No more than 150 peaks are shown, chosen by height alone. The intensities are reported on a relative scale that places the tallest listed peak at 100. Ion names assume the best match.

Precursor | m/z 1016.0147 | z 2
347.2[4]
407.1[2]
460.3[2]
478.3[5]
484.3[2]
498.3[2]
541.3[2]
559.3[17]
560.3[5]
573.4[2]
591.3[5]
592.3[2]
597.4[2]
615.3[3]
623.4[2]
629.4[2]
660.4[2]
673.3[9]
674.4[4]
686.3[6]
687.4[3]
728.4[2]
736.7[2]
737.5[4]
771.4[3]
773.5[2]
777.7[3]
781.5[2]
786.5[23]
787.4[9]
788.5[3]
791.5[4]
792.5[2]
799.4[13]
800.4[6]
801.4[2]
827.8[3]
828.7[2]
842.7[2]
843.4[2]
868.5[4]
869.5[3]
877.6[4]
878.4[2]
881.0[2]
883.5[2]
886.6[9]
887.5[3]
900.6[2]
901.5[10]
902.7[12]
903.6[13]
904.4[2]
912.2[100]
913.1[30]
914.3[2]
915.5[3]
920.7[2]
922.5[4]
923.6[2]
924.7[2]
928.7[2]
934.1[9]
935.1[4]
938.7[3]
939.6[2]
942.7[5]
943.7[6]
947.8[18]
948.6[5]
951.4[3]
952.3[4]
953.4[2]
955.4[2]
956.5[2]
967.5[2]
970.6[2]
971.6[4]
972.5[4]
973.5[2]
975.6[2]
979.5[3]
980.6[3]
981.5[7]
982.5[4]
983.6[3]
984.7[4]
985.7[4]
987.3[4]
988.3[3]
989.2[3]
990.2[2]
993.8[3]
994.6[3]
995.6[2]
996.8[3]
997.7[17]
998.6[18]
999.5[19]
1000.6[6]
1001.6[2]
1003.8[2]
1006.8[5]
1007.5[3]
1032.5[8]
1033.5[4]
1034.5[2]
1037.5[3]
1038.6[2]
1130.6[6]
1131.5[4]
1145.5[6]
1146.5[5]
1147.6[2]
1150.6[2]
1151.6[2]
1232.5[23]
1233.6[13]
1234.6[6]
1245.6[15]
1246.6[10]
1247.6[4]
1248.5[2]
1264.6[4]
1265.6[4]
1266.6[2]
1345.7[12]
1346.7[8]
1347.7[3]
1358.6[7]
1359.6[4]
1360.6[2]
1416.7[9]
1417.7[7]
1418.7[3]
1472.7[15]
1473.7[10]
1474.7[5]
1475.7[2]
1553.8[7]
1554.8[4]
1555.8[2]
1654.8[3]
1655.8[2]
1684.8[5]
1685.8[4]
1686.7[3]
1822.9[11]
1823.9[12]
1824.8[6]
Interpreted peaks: [(347.2, "y3"), (460.3, "b5-H2O"), (478.3, "b5"), (541.3, "y5-H2O"), (559.3, "y5"), (560.3, "y5 isotope"), (615.3, "b6"), (673.3, "y6"), (674.4, "y6 isotope"), (686.3, "b7"), (687.4, "b7 isotope"), (771.4, "a8"), (786.5, "y7"), (787.4, "y7 isotope"), (799.4, "b8"), (800.4, "b8 isotope"), (868.5, "b9-H2O"), (883.5, "y8-H2O"), (886.6, "b9 or b17 2+"), (901.5, "y8"), (912.2, "y17 2+"), (934.1, "b18-H2O 2+"), (947.8, "y18 2+"), (971.6, "a10"), (981.5, "b10-H2O"), (982.5, "b10-H2O isotope"), (999.5, "b10"), (1000.6, "b10 isotope"), (1032.5, "y9"), (1033.5, "y9 isotope"), (1130.6, "b11"), (1131.5, "b11 isotope"), (1145.5, "y10"), (1146.5, "y10 isotope"), (1232.5, "y11"), (1233.6, "y11 isotope"), (1245.6, "b12"), (1246.6, "b12 isotope"), (1345.7, "y12"), (1346.7, "y12 isotope"), (1358.6, "b13"), (1359.6, "b13 isotope"), (1416.7, "y13"), (1417.7, "y13 isotope"), (1472.7, "b14"), (1473.7, "b14 isotope"), (1553.8, "y14"), (1554.8, "y14 isotope"), (1654.8, "y15"), (1655.8, "y15 isotope"), (1684.8, "b16"), (1685.8, "b16 isotope"), (1822.9, "y17"), (1823.9, "y17 isotope")]
First choice: HAPATHAISLMDLNPDSLK
Estimated confidence: confident, 99%
Modifications: none
Calculated monoisotopic mass: 2030.0255 Da
Share of listed intensity explained: 60%
Backbone bonds with an ion: 14 of 18
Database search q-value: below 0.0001
Precursor neutral mass: 2030.015 Da
Residues whose order the peaks leave open: P3-A4, P15-D16, S17-K19

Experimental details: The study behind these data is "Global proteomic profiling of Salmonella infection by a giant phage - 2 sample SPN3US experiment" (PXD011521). The peptides result from digestion with trypsin. Instrument | LTQ Orbitrap Velos. The fragment scans are low resolution (about ±0.5 m/z).